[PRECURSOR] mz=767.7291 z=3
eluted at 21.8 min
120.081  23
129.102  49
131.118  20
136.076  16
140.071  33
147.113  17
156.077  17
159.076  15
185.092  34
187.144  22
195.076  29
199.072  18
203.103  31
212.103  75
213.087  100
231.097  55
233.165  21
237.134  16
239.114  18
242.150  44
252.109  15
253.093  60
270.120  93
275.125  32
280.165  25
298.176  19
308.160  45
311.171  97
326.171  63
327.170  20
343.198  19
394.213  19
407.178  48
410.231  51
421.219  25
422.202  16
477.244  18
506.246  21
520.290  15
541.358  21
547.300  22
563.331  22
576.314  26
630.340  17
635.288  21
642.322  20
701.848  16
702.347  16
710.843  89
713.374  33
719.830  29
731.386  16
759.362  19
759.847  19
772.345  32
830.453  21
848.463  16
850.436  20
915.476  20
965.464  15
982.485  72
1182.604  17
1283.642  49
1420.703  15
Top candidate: ETIQPNVVHTTVPIHEVHHN (0.99)
Modified residues: none
Molecular formula: C101H157N31O31
Precursor error: -0.3 ppm
Neutral mass: 2300.165 Da
Stretches of unproven order: E1-T2, I3-Q4, P5-V8, T11-V12, P13-I14, H19-N20
Assigned peaks:
270.120 y2+
407.178 y3+
506.246 y4+
635.288 y5+
772.345 y6+
982.485 y8+
1182.604 y10+
1283.642 y11+
642.322 y11++
1420.703 y12+
915.476 y16++
231.097 b2+
252.109 y2-H2O+
253.093 y2-NH3+
965.464 y8-NH3+
701.848 y12-H2O++
702.347 y12-NH3++
213.087 b2-H2O+
326.171 b3-H2O+
203.103 a2+
280.165 int(TVP-H2O)
298.176 int(TVP)
311.171 int(PNV)
343.198 int(TIQ)
477.244 int(PIHE)
547.300 int(PNVVH)
576.314 int(PIHEV)
713.374 int(PIHEVH)

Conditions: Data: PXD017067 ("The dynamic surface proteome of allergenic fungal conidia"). Conditions of this sample: organism: Alternaria alternata; material: resting conidia. The digest was prepared with trypsin. The mass spectrometer used for acquisition was Q Exactive.